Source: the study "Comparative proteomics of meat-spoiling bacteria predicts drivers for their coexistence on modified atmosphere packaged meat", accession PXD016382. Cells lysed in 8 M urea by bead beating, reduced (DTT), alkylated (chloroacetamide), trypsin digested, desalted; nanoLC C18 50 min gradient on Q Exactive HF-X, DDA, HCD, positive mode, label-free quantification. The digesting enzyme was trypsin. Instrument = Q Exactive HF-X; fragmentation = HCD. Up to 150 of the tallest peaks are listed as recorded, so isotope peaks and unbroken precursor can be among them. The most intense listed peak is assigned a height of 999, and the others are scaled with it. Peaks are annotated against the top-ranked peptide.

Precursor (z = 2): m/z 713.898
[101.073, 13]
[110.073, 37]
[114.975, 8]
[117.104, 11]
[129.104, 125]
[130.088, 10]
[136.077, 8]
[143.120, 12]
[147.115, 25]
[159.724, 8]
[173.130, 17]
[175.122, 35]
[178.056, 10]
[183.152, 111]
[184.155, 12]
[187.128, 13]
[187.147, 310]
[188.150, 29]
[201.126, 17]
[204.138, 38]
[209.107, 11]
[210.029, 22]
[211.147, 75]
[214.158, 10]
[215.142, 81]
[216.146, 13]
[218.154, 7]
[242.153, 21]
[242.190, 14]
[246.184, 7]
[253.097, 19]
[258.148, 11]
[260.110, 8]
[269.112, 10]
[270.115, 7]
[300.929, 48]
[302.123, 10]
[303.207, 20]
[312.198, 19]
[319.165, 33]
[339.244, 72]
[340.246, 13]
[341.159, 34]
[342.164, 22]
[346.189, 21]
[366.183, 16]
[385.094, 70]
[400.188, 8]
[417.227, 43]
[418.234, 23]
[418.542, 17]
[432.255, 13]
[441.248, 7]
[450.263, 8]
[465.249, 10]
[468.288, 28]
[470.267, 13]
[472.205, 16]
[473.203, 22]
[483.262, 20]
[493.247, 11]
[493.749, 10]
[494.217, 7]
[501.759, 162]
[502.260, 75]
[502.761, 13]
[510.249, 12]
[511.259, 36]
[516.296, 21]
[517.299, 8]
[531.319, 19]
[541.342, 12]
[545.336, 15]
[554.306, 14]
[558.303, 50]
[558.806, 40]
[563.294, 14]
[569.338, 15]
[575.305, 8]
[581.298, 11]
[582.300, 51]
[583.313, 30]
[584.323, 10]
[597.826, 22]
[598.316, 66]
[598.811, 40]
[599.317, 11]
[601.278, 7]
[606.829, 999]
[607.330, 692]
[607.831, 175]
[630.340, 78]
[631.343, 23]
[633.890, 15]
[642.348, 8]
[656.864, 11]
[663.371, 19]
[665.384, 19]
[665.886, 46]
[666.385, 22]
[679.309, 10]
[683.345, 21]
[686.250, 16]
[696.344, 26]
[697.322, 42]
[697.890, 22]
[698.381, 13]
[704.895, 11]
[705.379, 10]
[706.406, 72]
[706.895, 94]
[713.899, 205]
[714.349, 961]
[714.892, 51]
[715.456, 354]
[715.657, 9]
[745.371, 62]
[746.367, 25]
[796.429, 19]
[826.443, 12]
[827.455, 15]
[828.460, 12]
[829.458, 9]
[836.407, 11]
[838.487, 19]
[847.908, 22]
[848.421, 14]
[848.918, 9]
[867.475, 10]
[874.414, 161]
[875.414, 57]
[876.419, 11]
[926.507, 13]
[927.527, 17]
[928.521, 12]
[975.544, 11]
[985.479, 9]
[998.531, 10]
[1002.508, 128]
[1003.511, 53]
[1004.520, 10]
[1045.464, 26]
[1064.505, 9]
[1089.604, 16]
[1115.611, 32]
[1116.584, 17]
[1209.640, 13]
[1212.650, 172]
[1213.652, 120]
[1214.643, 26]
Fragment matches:
- 175.12: y1 +R
- 346.19: y3 +GN
- 417.23: y4 +A
- 516.30: y5 +V
- 630.34: y6 +N
- 745.37: y7 +D
- 874.41: y8 +E
- 1002.51: y9 +K
- 501.76: y9++
- 558.30: y10++ +L
- 1212.65: y11 +P
- 606.83: y11++
- 663.37: y12++ +I
- 215.14: b2 +TI
- 312.20: b3 +P
- 985.48: y9-NH3
- 493.25: y9-NH3++
- 597.83: y11-H2O++
- 598.32: y11-NH3++
- 187.15: a2
- 704.90: parent-H2O++
- 705.38: parent-NH3++
- 713.90: parent++
- 183.15: int. IP-CO
- 211.15: int. IP
- 242.19: int. LK
- 258.15: int. KE
- 339.24: int. PLK
- 400.19: int. DNVA
- 468.29: int. PLKE
- 583.31: int. PLKED
- 184.16: int. IP-CO M+1
- 188.15: a2 M+1
- 216.15: b2 M+1
- 340.25: int. PLK M+1
- 418.23: y4 M+1
- 493.75: y9-NH3++ M+1
- 502.26: y9++ M+1
- 502.76: y9++ M+2
- 517.30: y5 M+1
- 558.81: y10++ M+1
- 607.33: y11++ M+1
- 607.83: y11++ M+2
- 631.34: y6 M+1
- 875.41: y8 M+1
- 876.42: y8 M+2
- 1003.51: y9 M+1
- 1004.52: y9 M+2
- 1213.65: y11 M+1
Sequence: TIPLKEDNVAGNR
Conf.: 0.99
Modified residues: none
Calculated mass: 1425.7576 Da
Explained intensity: 57%
Stretches of unproven order: G11-N12